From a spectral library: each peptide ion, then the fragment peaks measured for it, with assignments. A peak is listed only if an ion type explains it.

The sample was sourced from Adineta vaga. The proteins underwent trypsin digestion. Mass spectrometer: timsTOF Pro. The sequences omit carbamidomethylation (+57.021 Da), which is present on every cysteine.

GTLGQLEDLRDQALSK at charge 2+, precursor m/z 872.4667
<234.145, 28> [y2];<347.227, 24> [y3]
<457.240, 88> [b5];<546.326, 88> [y5]
<570.325, 32> [b6];<661.351, 55> [y6]
<663.839, 33> [b12++];<699.360, 78> [b7]
<699.876, 22> [y12-NH3++];<728.386, 23> [y13-NH3++]
<736.891, 51> [y13++];<747.393, 30> [b14-NH3++]
<790.907, 37> [b15-NH3++];<793.433, 39> [y14++]
<814.394, 72> [b8];<863.461, 80> [precursor-H2O++]
<912.521, 28> [y8-H2O];<930.538, 23> [y8]
<1045.567, 52> [y9];<1174.602, 49> [y10]
<1198.605, 100> [b11];<1287.672, 36> [y11]
Conf.: 0.99

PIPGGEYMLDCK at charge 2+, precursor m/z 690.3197
<307.144, 16> [y2];<341.147, 2> [internal PGGE]
<422.176, 4> [y3];<504.209, 7> [internal PGGEY]
<535.254, 8> [y4];<576.246, 3> [y10-H2O++]
<585.253, 100> [y10++];<635.254, 15> [internal PGGEYM]
<666.298, 10> [y5];<714.354, 5> [b7]
<829.363, 6> [y6];<1015.414, 10> [y8]
<1072.450, 8> [y9];<1169.493, 48> [y10]
Conf.: 0.99

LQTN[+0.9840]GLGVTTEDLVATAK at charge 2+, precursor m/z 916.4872
<228.135, 19> [internal GLG];<286.139, 9> [internal N[+0.9840]GL]
<343.194, 15> [b3];<390.237, 31> [y4]
<497.233, 9> [b5-H2O];<602.386, 13> [y6]
<610.327, 23> [b6-H2O];<628.332, 32> [b6]
<667.337, 19> [b7-H2O];<685.350, 11> [b7]
<717.416, 12> [y7];<766.409, 19> [b8-H2O]
<784.422, 32> [b8];<787.406, 14> [y16-NH3++]
<795.915, 100> [y16++];<846.456, 21> [y8]
<851.435, 8> [y17-NH3++];<859.944, 11> [y17++]
<860.445, 14> [y17++ isotope];<907.483, 28> [precursor-H2O++]
<907.982, 75> [precursor-NH3++];<947.506, 35> [y9]
<1048.550, 73> [y10];<1147.623, 25> [y11]
<1204.645, 53> [y12];<1489.785, 9> [y15]
Conf.: 0.98